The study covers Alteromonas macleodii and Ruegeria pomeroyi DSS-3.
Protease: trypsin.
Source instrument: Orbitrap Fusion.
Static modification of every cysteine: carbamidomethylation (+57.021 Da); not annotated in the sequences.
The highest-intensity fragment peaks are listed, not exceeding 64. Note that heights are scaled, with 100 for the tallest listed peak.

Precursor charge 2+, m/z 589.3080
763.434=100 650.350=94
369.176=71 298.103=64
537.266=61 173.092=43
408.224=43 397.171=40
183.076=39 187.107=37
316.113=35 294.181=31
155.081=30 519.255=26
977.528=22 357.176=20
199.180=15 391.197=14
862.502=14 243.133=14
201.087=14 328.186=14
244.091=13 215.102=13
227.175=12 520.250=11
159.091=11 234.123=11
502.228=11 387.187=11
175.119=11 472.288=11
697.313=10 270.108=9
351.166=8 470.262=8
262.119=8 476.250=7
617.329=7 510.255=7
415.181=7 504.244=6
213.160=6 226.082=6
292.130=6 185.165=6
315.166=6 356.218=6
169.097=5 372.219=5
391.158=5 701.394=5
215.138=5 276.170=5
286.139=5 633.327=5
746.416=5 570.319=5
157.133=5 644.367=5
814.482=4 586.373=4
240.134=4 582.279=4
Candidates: {"EADVLIENFK": "secure, 99%"}
Source protein: CAIB/BAIF family protein (SPO0820, Q5LV82) | Location: 92-101 | Organism: Ruegeria pomeroyi | Neutral mass: 1176.601 Da | Stretches of unproven order: E1-A2, F9-K10
Annotation:
173.09  a2
183.08  b2-H2O
185.17  internal VL-CO
187.11  internal DV-CO
199.18  internal LI-CO
201.09  b2
213.16  internal VL
215.10  internal DV
215.14  internal IE-CO
226.08  internal EN-H2O
227.18  internal LI
234.12  internal NF-CO
243.13  internal IE
244.09  internal EN
262.12  internal NF
276.17  y2-H2O
286.14  internal ADV
294.18  y2
298.10  b3-H2O
316.11  b3
328.19  internal DVL
356.22  internal LIE
357.18  internal IEN
387.19  a4
391.16  internal ENF
391.20  y3-NH3
397.17  b4-H2O
408.22  y3
415.18  b4
470.26  internal LIEN
504.24  internal IENF
510.26  b5-H2O
519.26  y4-H2O
537.27  y4
633.33  y5-NH3
650.35  y5
763.43  y6
862.50  y7
977.53  y8